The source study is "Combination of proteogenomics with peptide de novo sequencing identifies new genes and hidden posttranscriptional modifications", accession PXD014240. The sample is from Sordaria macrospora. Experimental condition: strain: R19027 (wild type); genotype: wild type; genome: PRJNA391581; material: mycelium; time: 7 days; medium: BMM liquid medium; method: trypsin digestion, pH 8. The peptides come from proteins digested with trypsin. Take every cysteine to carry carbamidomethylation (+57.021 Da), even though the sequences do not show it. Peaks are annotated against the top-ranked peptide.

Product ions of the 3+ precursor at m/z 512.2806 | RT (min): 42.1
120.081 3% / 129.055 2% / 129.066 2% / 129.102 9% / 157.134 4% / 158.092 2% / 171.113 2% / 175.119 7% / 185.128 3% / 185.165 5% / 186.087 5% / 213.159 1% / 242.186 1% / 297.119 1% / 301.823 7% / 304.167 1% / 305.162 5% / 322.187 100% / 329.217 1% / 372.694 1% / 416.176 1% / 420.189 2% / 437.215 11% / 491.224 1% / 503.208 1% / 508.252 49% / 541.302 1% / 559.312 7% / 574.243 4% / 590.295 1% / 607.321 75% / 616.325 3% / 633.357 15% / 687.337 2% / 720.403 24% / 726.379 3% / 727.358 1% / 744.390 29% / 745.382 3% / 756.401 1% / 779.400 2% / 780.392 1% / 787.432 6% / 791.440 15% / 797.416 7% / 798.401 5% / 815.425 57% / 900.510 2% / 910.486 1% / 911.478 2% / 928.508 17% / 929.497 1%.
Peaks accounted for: 175.12 is y1 +R | 322.19 is y2 +F | 437.22 is y3 +D | 508.25 is y4 +A | 607.32 is y5 +V | 304.17 is y5^2 | 720.40 is y6 +L | 791.44 is y7 +A | 242.19 is b2 +KL | 329.22 is b3 +S | 559.31 is b5 +TE | 616.33 is b6 +G | 744.39 is b7 +Q | 372.69 is b7^2 | 815.43 is b8 +A | 928.51 is b9 +L | 158.09 is y1-NH3 | 305.16 is y2-NH3 | 420.19 is y3-NH3 | 491.22 is y4-NH3 | 590.30 is y5-NH3 | 541.30 is b5-H2O | 726.38 is b7-H2O | 727.36 is b7-NH3 | 797.42 is b8-H2O | 798.40 is b8-NH3 | 910.49 is b9-H2O | 911.48 is b9-NH3 | 787.43 is a8 | 900.51 is a9 | 157.13 is int(AL-CO) | 171.11 is int(VA) | 185.13 is int(AL) | 185.17 is int(LV-CO) | 186.09 is int(GQ) | 213.16 is int(LV) | 416.18 is int(TEGQ) | 120.08 is imm. F
Matches: {"KLSTEGQALVADFR": "99%"}
Elemental formula: C67H111N19O22; Calculated mass: 1533.8151 Da; Error: +3.2 ppm; Intensity explained: 90%; Cleavages seen: 11 of 13; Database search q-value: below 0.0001; Species: Sordaria macrospora